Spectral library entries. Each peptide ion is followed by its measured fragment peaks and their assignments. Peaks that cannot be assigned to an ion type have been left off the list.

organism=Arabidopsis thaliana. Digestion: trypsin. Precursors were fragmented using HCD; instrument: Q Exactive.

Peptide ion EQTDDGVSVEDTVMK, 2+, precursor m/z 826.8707
129.1024;115 = y(1)-H2O|130.0857;65 = y(1)-NH3|147.1124;134 = y(1)
201.1232;62 = int. TV|217.0812;70 = int. TD|230.1130;50 = a(2)
240.0973;737 = b(2)-H2O|241.0788;130 = b(2)-NH3|258.1082;279 = b(2)
272.1229;44 = int. DGV|278.1528;244 = y(2)|288.0810;61 = int. DDG
298.1379;44 = int. SVE-H2O|316.1490;43 = int. SVE|332.1081;174 = int. TDD
341.1449;275 = b(3)-H2O|359.1548;63 = b(3)|377.2202;103 = y(3)
389.1293;155 = int. TDDG|456.1726;93 = b(4)-H2O|478.2684;231 = y(4)
571.1985;67 = b(5)-H2O|593.2944;168 = y(5)|628.2200;182 = b(6)-H2O
722.3371;283 = y(6)|727.2899;61 = b(7)-H2O|821.4056;158 = y(7)
908.4374;999 = y(8)|1007.5035;126 = y(9)|1064.5284;314 = y(10)
1179.5522;147 = y(11)|1294.5823;141 = y(12)|1395.6257;214 = y(13)
Confidence: 99%